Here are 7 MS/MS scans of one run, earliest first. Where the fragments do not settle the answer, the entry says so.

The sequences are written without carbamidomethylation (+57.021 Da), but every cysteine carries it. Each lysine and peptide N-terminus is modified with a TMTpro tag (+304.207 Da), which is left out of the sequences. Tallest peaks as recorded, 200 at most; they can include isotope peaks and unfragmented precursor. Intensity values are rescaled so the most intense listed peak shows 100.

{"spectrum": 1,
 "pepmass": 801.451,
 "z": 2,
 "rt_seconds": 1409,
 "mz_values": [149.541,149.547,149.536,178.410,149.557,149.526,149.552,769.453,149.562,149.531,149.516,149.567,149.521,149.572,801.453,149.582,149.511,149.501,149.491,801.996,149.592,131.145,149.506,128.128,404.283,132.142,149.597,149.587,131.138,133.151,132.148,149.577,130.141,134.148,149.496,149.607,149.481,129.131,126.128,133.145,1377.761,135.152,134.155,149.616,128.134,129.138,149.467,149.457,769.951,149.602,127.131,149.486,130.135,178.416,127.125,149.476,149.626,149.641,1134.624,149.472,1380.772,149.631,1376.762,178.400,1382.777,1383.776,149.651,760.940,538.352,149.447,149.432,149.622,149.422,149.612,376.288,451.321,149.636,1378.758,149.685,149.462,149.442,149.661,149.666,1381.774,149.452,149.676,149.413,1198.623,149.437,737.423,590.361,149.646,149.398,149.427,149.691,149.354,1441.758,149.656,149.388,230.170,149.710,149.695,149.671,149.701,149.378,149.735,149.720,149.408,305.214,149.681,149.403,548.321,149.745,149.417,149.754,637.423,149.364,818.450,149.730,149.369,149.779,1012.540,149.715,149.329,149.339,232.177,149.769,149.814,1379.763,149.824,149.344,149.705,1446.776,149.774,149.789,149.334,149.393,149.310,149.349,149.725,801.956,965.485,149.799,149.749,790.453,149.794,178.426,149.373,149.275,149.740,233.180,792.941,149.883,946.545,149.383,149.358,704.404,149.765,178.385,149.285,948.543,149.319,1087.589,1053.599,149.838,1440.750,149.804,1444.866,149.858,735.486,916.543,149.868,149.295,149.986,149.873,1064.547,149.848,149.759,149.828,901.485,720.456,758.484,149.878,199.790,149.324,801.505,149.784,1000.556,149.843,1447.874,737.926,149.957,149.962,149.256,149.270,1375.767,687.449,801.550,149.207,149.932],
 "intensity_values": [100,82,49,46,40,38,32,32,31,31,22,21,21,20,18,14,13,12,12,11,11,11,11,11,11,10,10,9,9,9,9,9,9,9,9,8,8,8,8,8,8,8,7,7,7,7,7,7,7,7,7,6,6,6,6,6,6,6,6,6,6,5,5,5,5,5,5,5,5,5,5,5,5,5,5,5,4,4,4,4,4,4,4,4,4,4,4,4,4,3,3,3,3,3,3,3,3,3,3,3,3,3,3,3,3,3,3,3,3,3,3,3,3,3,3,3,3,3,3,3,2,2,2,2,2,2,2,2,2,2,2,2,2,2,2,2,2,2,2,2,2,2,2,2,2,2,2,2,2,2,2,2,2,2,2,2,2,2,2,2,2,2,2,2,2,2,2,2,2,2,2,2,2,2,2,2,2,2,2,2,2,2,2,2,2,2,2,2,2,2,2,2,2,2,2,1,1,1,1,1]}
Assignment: VWNNM[+15.9949]VSK
Probability correct: 70%
Observed mass: 1600.887 Da
Peaks accounted for: 126.128 tag reporter, 127.125 tag reporter, 127.131 tag reporter, 128.128 tag reporter, 128.134 tag reporter, 129.131 tag reporter, 129.138 tag reporter, 130.135 tag reporter, 130.141 tag reporter, 131.138 tag reporter, 131.145 tag reporter, 132.142 tag reporter, 132.148 tag reporter, 133.145 tag reporter, 133.151 tag reporter, 134.148 tag reporter, 134.155 tag reporter, 135.152 tag reporter, 305.214 whole tag, 376.288 a1+, 404.283 b1+, 451.321 y1+, 538.352 y2+, 590.361 b2+, 637.423 y3+, 704.404 b3+, 720.456 y4-CH4SO+, 769.453 parent-CH4SO++, 769.951 parent-CH4SO++ isotope, 790.453 a4+, 792.941 parent-NH3++, 801.453 parent++, 801.956 parent++ isotope, 818.450 b4+, 901.485 b5-CH4SO+, 948.543 y6-CH4SO+, 965.485 b5+, 1000.556 b6-CH4SO+, 1012.540 y6+, 1064.547 b6+, 1087.589 b7-CH4SO+, 1134.624 y7-CH4SO+, 1198.623 y7+

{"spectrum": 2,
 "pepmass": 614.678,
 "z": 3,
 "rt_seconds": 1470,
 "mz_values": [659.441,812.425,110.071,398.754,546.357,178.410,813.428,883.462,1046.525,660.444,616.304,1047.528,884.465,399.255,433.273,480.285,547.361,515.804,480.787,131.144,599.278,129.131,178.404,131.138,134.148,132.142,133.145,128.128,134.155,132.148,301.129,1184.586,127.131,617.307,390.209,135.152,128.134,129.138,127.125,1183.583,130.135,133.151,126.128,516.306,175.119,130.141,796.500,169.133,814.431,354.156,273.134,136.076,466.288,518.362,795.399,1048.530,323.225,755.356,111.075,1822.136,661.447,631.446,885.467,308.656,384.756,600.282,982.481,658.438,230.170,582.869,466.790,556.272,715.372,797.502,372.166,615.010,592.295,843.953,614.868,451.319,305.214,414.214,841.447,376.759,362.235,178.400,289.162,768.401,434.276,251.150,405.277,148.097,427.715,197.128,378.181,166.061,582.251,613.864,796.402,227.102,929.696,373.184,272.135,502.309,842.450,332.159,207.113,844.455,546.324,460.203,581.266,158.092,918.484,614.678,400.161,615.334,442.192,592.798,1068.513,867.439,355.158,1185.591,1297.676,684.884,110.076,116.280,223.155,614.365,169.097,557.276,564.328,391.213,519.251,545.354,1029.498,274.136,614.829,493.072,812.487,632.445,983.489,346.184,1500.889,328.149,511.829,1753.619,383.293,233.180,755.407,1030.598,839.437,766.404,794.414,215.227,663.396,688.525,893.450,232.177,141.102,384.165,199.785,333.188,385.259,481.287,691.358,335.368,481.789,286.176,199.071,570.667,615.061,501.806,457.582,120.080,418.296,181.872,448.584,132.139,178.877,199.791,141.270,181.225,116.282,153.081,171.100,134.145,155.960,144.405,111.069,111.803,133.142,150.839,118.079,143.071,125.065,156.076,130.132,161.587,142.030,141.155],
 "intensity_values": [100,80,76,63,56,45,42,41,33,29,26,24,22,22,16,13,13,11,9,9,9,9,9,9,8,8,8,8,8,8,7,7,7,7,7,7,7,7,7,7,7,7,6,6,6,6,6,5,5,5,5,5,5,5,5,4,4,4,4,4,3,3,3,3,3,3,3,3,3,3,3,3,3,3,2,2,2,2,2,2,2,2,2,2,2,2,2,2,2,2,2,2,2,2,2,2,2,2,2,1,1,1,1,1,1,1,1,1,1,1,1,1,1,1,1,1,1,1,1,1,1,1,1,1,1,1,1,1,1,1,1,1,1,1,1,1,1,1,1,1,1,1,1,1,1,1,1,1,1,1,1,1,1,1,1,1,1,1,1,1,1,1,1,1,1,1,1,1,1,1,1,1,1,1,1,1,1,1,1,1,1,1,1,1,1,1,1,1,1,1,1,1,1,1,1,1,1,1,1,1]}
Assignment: GAIIHYAPVPETNR
Probability correct: 99%
Modified residues: only the fixed ones
Observed mass: 1841.012 Da
Peaks accounted for: 110.071 imm H, 111.075 imm H isotope, 126.128 tag reporter, 127.125 tag reporter, 127.131 tag reporter, 128.128 tag reporter, 128.134 tag reporter, 129.131 tag reporter, 129.138 tag reporter, 130.132 tag reporter, 130.135 tag reporter, 130.141 tag reporter, 131.138 tag reporter, 131.144 tag reporter, 132.139 tag reporter, 132.142 tag reporter, 132.148 tag reporter, 133.142 tag reporter, 133.145 tag reporter, 133.151 tag reporter, 134.145 tag reporter, 134.148 tag reporter, 134.155 tag reporter, 135.152 tag reporter, 136.076 imm Y, 141.102 internal AP-CO, 158.092 y1-NH3+, 169.097 internal AP, 169.133 internal PV-CO, 175.119 y1+, 197.128 internal PV, 223.155 internal IH-CO, 227.102 internal PE, 251.150 internal IH, 272.135 y2-NH3+, 273.134 internal HY-CO, 274.136 internal HY-CO isotope, 289.162 y2+, 301.129 internal HY, 305.214 whole tag, 308.656 y5++, 328.149 internal PET, 332.159 internal YAP, 362.235 b1+, 372.166 internal HYA, 373.184 y3-NH3+, 390.209 y3+, 391.213 y3+ isotope, 398.754 b5++, 399.255 b5++ isotope, 405.277 a2+, 414.214 internal IHY, 433.273 b2+, 434.276 b2+ isotope, 442.192 internal PETN, 480.285 b6++, 480.787 b6++ isotope, 481.287 b6++ 2nd isotope, 481.789 b6++ 3rd isotope, 515.804 b7++, 516.306 b7++ isotope, 518.362 a3+, 519.251 y4+, 546.357 b3+, 547.361 b3+ isotope, 564.328 b8++, 592.295 y10++, 592.798 y10++ isotope, 599.278 y5-NH3+, 600.282 y5-NH3+ isotope, 614.678 parent+++, 615.010 parent+++ isotope, 616.304 y5+, 617.307 y5+ isotope, 631.446 a4+, 632.445 a4+ isotope, 659.441 b4+, 660.444 b4+ isotope, 661.447 b4+ 2nd isotope, 715.372 y6+, 794.414 y7-H2O+, 795.399 y7-NH3+, 796.402 y7-NH3+ isotope, 796.500 b5+, 797.502 b5+ isotope, 812.425 y7+, 813.428 y7+ isotope, 814.431 y7+ 2nd isotope, 883.462 y8+, 884.465 y8+ isotope, 885.467 y8+ 2nd isotope, 1029.498 y9-NH3+, 1030.598 b7+, 1046.525 y9+, 1047.528 y9+ isotope, 1048.530 y9+ 2nd isotope, 1183.583 y10+, 1184.586 y10+ isotope, 1185.591 y10+ 2nd isotope

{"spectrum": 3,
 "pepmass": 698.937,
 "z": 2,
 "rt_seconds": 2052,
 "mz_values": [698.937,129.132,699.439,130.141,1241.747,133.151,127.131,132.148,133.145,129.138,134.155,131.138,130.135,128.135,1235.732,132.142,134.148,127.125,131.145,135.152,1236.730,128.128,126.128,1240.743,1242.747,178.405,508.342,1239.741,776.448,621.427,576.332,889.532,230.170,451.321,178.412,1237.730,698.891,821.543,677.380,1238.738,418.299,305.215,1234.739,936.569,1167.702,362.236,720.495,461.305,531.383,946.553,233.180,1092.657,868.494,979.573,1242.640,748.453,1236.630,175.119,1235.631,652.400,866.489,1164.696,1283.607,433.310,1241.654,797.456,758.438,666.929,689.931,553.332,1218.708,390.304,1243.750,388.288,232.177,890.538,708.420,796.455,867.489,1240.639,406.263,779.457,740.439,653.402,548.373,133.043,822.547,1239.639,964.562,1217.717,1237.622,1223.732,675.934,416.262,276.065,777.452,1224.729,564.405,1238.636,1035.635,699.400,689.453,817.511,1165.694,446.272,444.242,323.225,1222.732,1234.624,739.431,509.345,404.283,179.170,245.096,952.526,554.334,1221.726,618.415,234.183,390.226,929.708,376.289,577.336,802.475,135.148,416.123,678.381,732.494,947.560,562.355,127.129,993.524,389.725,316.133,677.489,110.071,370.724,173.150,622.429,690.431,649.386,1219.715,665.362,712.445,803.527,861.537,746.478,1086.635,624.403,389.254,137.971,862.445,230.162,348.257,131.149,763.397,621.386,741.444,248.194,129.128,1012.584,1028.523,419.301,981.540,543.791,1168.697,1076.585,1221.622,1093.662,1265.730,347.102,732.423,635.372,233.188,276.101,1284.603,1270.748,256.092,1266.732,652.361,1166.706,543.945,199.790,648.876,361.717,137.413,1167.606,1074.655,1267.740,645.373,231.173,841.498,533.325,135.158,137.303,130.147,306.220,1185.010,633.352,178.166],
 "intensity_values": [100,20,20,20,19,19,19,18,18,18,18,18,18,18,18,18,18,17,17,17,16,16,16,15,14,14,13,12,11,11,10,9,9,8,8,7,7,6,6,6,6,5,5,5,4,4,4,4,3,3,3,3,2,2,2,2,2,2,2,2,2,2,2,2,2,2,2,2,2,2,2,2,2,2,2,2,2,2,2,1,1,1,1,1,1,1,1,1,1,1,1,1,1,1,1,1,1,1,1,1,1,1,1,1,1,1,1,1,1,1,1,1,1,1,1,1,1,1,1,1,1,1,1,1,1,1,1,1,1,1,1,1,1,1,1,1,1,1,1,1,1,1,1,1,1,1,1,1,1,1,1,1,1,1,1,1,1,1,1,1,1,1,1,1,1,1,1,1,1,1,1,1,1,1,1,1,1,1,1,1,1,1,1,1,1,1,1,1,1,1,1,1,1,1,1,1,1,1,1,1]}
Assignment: GVDTVLGK
Probability correct: 99%
Modified residues: only the fixed ones
Observed mass: 1395.859 Da
Peaks accounted for: 126.128 tag reporter, 127.125 tag reporter, 127.129 tag reporter, 127.131 tag reporter, 128.128 tag reporter, 128.135 tag reporter, 129.128 tag reporter, 129.132 tag reporter, 129.138 tag reporter, 130.135 tag reporter, 130.141 tag reporter, 130.147 tag reporter, 131.138 tag reporter, 131.145 tag reporter, 131.149 tag reporter, 132.142 tag reporter, 132.148 tag reporter, 133.145 tag reporter, 133.151 tag reporter, 134.148 tag reporter, 134.155 tag reporter, 135.148 tag reporter, 135.152 tag reporter, 135.158 tag reporter, 305.215 whole tag, 306.220 whole tag isotope, 362.236 b1+, 433.310 a2+, 451.321 y1+, 461.305 b2+, 508.342 y2+, 509.345 y2+ isotope, 576.332 b3+, 577.336 b3+ isotope, 621.427 y3+, 622.429 y3+ isotope, 649.386 a4+, 677.380 b4+, 678.381 b4+ isotope, 689.931 parent-H2O++, 690.431 parent-H2O++ isotope, 698.937 parent++, 699.439 parent++ isotope, 720.495 y4+, 748.453 a5+, 758.438 b5-H2O+, 776.448 b5+, 777.452 b5+ isotope, 803.527 y5-H2O+, 821.543 y5+, 822.547 y5+ isotope, 861.537 a6+, 889.532 b6+, 890.538 b6+ isotope, 936.569 y6+, 946.553 b7+, 947.560 b7+ isotope, 1035.635 y7+

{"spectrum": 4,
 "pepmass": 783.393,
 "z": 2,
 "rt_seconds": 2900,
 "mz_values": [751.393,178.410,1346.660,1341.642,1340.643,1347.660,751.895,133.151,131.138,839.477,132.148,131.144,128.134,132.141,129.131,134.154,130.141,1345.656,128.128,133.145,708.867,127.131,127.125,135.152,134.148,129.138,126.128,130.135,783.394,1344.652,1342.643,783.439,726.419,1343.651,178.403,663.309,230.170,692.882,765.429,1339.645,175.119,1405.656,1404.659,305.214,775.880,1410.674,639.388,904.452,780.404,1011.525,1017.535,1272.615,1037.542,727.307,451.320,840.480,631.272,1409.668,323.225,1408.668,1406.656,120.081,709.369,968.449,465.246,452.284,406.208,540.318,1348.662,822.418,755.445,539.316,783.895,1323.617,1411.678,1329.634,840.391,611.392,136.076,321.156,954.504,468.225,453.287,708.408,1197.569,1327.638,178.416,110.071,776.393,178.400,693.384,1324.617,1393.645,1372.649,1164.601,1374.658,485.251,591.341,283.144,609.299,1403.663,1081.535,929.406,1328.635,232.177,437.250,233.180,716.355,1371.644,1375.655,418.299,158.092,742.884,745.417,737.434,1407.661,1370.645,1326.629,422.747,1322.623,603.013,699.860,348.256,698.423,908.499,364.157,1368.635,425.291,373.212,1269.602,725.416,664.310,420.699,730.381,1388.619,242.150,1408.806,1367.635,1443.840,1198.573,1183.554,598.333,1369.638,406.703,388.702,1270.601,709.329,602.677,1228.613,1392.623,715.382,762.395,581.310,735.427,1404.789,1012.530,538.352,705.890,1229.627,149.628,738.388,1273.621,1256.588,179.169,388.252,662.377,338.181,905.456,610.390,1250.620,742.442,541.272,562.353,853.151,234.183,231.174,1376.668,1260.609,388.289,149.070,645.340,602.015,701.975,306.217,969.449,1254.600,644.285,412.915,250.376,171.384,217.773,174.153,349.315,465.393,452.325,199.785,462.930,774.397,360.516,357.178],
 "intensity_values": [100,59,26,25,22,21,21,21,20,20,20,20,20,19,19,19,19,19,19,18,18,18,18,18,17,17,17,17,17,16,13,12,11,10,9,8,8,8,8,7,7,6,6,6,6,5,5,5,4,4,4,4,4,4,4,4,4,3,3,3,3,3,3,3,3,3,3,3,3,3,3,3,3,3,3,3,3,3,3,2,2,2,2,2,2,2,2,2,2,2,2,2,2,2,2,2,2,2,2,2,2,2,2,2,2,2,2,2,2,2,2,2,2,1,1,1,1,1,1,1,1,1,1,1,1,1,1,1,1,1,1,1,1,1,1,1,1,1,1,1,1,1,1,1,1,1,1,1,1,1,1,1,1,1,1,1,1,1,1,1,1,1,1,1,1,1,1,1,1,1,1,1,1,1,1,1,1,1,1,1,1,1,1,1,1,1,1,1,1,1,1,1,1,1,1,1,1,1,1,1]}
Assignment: CM[+15.9949]DLQLFYR
Probability correct: 90%
Modified residues: oxidation on M2
Observed mass: 1564.771 Da
Peaks accounted for: 120.081 imm F, 126.128 tag reporter, 127.125 tag reporter, 127.131 tag reporter, 128.128 tag reporter, 128.134 tag reporter, 129.131 tag reporter, 129.138 tag reporter, 130.135 tag reporter, 130.141 tag reporter, 131.138 tag reporter, 131.144 tag reporter, 132.141 tag reporter, 132.148 tag reporter, 133.145 tag reporter, 133.151 tag reporter, 134.148 tag reporter, 134.154 tag reporter, 135.152 tag reporter, 136.076 imm Y, 158.092 y1-NH3+, 175.119 y1+, 305.214 whole tag, 306.217 whole tag isotope, 321.156 y2-NH3+, 338.181 y2+, 437.250 a1+, 465.246 b1+, 468.225 y3-NH3+, 485.251 y3+, 581.310 y4-NH3+, 598.333 y4+, 663.309 b3-CH4SO+, 664.310 b3-CH4SO+ isotope, 727.307 b3+, 751.393 parent-CH4SO++, 751.895 parent-CH4SO++ isotope, 776.393 b4-CH4SO+, 783.394 parent++, 783.895 parent++ isotope, 839.477 y6+, 840.391 b4+, 840.480 y6+ isotope, 904.452 b5-CH4SO+, 905.456 b5-CH4SO+ isotope, 954.504 y7+, 968.449 b5+, 969.449 b5+ isotope, 1017.535 b6-CH4SO+, 1037.542 y8-CH4SO+, 1081.535 b6+, 1164.601 b7-CH4SO+, 1228.613 b7+, 1229.627 b7+ isotope

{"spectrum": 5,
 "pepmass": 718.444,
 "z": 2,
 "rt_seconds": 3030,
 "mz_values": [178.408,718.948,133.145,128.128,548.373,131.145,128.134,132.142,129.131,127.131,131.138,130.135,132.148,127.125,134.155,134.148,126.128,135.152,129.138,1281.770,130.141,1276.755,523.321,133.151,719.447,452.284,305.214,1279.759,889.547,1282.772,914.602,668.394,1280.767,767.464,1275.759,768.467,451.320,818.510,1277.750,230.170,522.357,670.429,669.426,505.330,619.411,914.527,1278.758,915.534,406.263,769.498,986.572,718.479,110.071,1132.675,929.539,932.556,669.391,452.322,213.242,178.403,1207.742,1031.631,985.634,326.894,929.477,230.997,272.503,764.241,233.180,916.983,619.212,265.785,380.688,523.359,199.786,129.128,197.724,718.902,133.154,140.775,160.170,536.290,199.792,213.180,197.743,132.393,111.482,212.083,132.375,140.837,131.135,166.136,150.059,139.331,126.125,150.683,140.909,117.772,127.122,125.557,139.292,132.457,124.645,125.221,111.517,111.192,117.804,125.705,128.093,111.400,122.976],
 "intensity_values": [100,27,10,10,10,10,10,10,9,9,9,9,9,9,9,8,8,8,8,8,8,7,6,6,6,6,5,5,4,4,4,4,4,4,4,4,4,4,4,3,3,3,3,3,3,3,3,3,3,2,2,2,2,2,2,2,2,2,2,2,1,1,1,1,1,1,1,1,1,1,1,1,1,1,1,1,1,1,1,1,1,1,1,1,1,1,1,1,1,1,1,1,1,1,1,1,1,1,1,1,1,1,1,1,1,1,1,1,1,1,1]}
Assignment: TVYVFAK
Probability correct: 80%
Observed mass: 1434.873 Da
Peaks accounted for: 126.125 tag reporter, 126.128 tag reporter, 127.122 tag reporter, 127.125 tag reporter, 127.131 tag reporter, 128.128 tag reporter, 128.134 tag reporter, 129.128 tag reporter, 129.131 tag reporter, 129.138 tag reporter, 130.135 tag reporter, 130.141 tag reporter, 131.135 tag reporter, 131.138 tag reporter, 131.145 tag reporter, 132.142 tag reporter, 132.148 tag reporter, 133.145 tag reporter, 133.151 tag reporter, 133.154 tag reporter, 134.148 tag reporter, 134.155 tag reporter, 135.152 tag reporter, 305.214 whole tag, 406.263 b1+, 451.320 y1+, 452.322 y1+ isotope, 505.330 b2+, 522.357 y2+, 523.359 y2+ isotope, 668.394 b3+, 669.426 y3+, 767.464 b4+, 768.467 b4+ isotope, 914.527 b5+, 915.534 b5+ isotope

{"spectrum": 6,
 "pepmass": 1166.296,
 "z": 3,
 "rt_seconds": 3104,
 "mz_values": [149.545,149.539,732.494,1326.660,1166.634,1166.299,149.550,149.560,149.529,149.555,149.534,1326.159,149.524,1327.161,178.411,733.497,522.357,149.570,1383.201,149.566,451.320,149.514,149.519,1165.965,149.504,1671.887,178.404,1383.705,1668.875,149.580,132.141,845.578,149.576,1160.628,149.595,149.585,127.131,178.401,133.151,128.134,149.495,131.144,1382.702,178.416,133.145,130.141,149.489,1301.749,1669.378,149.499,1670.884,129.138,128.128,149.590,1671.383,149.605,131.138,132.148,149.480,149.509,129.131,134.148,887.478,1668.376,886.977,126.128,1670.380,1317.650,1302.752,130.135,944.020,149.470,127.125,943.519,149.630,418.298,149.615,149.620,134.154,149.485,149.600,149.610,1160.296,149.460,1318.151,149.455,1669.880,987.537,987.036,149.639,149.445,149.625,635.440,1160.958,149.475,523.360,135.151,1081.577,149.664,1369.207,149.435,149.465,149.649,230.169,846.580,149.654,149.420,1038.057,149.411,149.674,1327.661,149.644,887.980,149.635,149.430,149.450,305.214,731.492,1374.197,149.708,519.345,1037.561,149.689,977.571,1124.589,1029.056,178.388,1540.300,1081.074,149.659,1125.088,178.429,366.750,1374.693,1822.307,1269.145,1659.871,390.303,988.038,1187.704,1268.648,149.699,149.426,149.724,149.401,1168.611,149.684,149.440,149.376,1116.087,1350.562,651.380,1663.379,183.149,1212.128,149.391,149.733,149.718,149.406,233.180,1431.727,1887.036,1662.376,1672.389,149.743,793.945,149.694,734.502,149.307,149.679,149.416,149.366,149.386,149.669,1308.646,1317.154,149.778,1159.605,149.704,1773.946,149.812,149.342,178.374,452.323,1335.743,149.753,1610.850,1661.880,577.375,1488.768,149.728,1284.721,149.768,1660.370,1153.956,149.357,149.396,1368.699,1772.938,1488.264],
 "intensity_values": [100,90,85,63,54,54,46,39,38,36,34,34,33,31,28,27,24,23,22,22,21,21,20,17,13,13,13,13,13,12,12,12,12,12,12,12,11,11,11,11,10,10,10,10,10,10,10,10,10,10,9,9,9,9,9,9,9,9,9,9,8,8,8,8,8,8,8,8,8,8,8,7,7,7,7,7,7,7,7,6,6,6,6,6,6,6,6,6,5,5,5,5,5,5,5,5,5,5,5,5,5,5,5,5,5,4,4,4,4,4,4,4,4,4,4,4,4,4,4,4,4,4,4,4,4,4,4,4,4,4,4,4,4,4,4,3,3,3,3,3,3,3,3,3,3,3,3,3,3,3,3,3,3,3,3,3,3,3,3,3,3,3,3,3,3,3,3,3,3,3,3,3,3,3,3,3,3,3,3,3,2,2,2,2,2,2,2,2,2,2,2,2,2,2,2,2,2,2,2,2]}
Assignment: LTSTNRPINPSTGELSTSSSSNDIPIAK via the M+1 peak
Probability correct: 75%
Close rivals: LTSTNRPINPSTGELSTSSSSN[+0.9840]DIPIAK, probability 10%
The extra dalton could be deamidation or an isotope peak.
Observed mass: 3495.866 Da (M+1 peak)
Peaks accounted for (first sequence): 126.128 tag reporter, 127.125 tag reporter, 127.131 tag reporter, 128.128 tag reporter, 128.134 tag reporter, 129.131 tag reporter, 129.138 tag reporter, 130.135 tag reporter, 130.141 tag reporter, 131.138 tag reporter, 131.144 tag reporter, 132.141 tag reporter, 132.148 tag reporter, 133.145 tag reporter, 133.151 tag reporter, 134.148 tag reporter, 134.154 tag reporter, 135.151 tag reporter, 305.214 whole tag, 366.750 y4++, 390.303 a1+, 418.298 b1+, 451.320 y1+, 452.323 y1+ isotope, 519.345 b2+, 522.357 y2+, 523.360 y2+ isotope, 635.440 y3+, 651.380 b9++, 732.494 y4+, 733.497 y4+ isotope, 734.502 y4+ 2nd isotope, 793.945 b12++, 845.578 y5+, 846.580 y5+ isotope, 886.977 b14++, 887.478 b14++ isotope, 887.980 b14++ 2nd isotope, 943.519 b15++, 944.020 b15++ isotope, 977.571 b6+, 987.036 b16++, 987.537 b16++ isotope, 988.038 b16++ 2nd isotope, 1037.561 b17++, 1038.057 b17++ isotope, 1081.074 b18++, 1081.577 b18++ isotope, 1116.087 b19-NH3++, 1124.589 b19++, 1125.088 b19++ isotope, 1160.296 parent-NH3+++, 1160.628 parent-NH3+++ isotope, 1160.958 parent-NH3+++ 2nd isotope, 1165.965 parent+++, 1166.299 parent+++ isotope, 1166.634 parent+++ 2nd isotope, 1187.704 b8+, 1268.648 b22++, 1269.145 b22++ isotope, 1284.721 b9-NH3+, 1301.749 b9+, 1302.752 b9+ isotope, 1317.154 b23-H2O++, 1317.650 b23-NH3++, 1318.151 b23-NH3++ isotope, 1326.159 b23++, 1326.660 b23++ isotope, 1327.161 b23++ 2nd isotope, 1327.661 b23++ 3rd isotope, 1335.743 y10+, 1374.197 b24-NH3++, 1374.693 b24-NH3++ isotope, 1382.702 b24++, 1383.201 b24++ isotope, 1383.705 b24++ 2nd isotope, 1610.850 y13+, 1772.938 b14+, 1773.946 b14+ isotope

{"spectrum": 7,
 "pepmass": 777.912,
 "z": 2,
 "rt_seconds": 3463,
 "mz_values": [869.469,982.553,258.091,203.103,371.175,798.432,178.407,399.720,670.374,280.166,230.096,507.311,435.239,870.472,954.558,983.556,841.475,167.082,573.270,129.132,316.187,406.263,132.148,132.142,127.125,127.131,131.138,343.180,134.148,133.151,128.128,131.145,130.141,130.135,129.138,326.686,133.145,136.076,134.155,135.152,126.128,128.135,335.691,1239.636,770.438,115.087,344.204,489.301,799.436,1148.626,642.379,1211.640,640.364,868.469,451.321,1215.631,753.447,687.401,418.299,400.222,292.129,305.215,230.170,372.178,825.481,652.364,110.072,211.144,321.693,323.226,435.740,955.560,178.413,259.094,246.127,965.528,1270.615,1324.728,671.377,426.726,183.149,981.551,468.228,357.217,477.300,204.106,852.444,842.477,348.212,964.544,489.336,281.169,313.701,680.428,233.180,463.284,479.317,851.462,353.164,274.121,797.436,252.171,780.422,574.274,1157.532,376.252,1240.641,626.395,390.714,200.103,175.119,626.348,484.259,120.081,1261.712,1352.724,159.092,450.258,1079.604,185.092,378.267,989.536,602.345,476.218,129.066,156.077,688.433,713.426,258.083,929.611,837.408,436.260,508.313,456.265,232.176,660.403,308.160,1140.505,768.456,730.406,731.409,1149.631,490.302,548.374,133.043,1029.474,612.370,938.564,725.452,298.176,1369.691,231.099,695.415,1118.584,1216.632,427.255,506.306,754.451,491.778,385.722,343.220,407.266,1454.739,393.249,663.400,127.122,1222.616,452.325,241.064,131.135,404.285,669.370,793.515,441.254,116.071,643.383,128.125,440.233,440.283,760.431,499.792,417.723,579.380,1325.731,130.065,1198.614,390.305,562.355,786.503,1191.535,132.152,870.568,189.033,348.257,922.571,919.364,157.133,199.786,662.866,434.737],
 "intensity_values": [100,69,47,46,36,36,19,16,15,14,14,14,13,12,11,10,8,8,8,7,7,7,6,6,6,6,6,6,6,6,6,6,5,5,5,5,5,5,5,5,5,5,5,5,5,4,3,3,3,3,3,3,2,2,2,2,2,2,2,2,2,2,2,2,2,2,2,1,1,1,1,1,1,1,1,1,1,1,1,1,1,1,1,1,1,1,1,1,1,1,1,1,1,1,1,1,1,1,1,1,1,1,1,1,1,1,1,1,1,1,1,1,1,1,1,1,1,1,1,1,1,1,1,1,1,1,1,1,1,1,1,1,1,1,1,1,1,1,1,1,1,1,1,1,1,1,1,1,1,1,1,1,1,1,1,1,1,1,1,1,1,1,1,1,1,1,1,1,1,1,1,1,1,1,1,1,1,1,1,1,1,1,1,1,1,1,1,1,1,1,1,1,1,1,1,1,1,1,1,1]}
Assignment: TTYQALPCLPS
Probability correct: 99%
Modified residues: only the fixed ones
Observed mass: 1553.809 Da
Peaks accounted for: 126.128 tag reporter, 127.122 tag reporter, 127.125 tag reporter, 127.131 tag reporter, 128.125 tag reporter, 128.128 tag reporter, 128.135 tag reporter, 129.132 tag reporter, 129.138 tag reporter, 130.135 tag reporter, 130.141 tag reporter, 131.135 tag reporter, 131.138 tag reporter, 131.145 tag reporter, 132.142 tag reporter, 132.148 tag reporter, 132.152 tag reporter, 133.043 imm C(cam), 133.145 tag reporter, 133.151 tag reporter, 134.148 tag reporter, 134.155 tag reporter, 135.152 tag reporter, 136.076 imm Y, 183.149 internal LP-CO, 185.092 y2-H2O+, 200.103 internal QA, 203.103 y2+, 204.106 y2+ isotope, 211.144 internal LP, 230.096 internal PC-CO, 231.099 internal PC-CO isotope, 246.127 internal CL-CO, 258.091 internal PC, 259.094 internal PC isotope, 274.121 internal CL, 292.129 internal YQ, 298.176 y3-H2O+, 305.215 whole tag, 316.187 y3+, 371.175 internal LPC, 372.178 internal LPC isotope, 378.267 a1+, 406.263 b1+, 407.266 b1+ isotope, 468.228 internal PCLP, 476.218 y4+, 479.317 a2+, 484.259 internal LPCL, 489.301 b2-H2O+, 490.302 b2-H2O+ isotope, 507.311 b2+, 508.313 b2+ isotope, 573.270 y5+, 574.274 y5+ isotope, 642.379 a3+, 643.383 a3+ isotope, 652.364 b3-H2O+, 670.374 b3+, 671.377 b3+ isotope, 770.438 a4+, 780.422 b4-H2O+, 798.432 b4+, 799.436 b4+ isotope, 841.475 a5+, 842.477 a5+ isotope, 851.462 b5-H2O+, 852.444 b5-NH3+, 869.469 b5+, 870.472 b5+ isotope, 954.558 a6+, 955.560 a6+ isotope, 964.544 b6-H2O+, 965.528 b6-NH3+, 982.553 b6+, 983.556 b6+ isotope, 1079.604 b7+, 1211.640 a8+, 1222.616 b8-NH3+, 1239.636 b8+, 1240.641 b8+ isotope, 1324.728 a9+, 1325.731 a9+ isotope, 1352.724 b9+

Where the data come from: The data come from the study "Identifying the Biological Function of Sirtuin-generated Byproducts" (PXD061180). Sample from Homo sapiens. Recorded for this sample: strain: HCT116; material: cell lysate; extract: soluble fraction after 48-58 °C heat gradient; multiplexed treatments: water control, O-acetyl-ADP-ribose, ADP-ribose, nicotinamide, NAD, AMP (1 mM each). Proteolytic enzyme: trypsin. Setup: Orbitrap Fusion Lumos, HCD.